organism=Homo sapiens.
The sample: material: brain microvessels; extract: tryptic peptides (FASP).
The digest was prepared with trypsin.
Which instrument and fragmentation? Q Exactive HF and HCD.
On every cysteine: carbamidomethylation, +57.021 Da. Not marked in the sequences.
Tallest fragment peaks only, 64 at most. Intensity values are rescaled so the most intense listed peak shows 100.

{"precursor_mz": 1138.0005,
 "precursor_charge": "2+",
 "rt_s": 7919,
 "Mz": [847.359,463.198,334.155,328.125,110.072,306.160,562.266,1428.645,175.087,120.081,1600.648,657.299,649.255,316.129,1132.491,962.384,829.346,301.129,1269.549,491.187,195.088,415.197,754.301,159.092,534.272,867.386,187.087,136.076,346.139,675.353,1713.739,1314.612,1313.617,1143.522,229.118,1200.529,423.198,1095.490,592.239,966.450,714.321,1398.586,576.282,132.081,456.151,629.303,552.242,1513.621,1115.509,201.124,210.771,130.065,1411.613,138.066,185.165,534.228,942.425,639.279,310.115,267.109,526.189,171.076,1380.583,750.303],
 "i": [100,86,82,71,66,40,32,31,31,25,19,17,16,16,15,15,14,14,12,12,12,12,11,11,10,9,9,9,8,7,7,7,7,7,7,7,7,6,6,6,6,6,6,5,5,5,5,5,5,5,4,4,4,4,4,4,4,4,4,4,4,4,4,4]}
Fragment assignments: 328.125 y3 +HGD, 491.187 y4 +Y, 592.239 y5 +T, 649.255 y6 +G, 750.303 y7 +T, 847.359 y8 +P, 962.384 y9 +D, 1132.491 y11 +GI, 1269.549 y12 +H, 1398.586 y13 +E, 1513.621 y14 +D, 1600.648 y15 +S, 1713.739 y16 +I, 334.155 b2 +FW, 463.198 b3 +E, 562.266 b4 +V, 675.353 b5 +I, 1143.522 b9, 1200.529 b10 +G, 1313.617 b11 +I, 1428.645 b12 +D, 310.115 y3-H2O, 829.346 y8-H2O, 1380.583 y13-H2O, 306.160 a2, 534.272 a4, 1115.509 a9, 195.088 internal-HG, 201.124 internal-IS, 229.118 internal-EV, 267.109 internal-EH, 301.129 internal-YH, 316.129 internal-WE, 415.197 internal-WEV, 423.198 internal-HGID, 657.299 internal-PTGTYH, 110.072 imm(H), 120.081 imm(F), 136.076 imm(Y), 159.092 imm(W), 1314.612 b11+i
Rank 1: FWEVISDEHGIDPTGTYHGD (prob. 99%)
Molecular formula: C102H139N25O35; Matched intensity: 85%; Cleavages seen: 16 of 19; Precursor neutral mass: 2273.986 Da; Specificity: one end was not made by the enzyme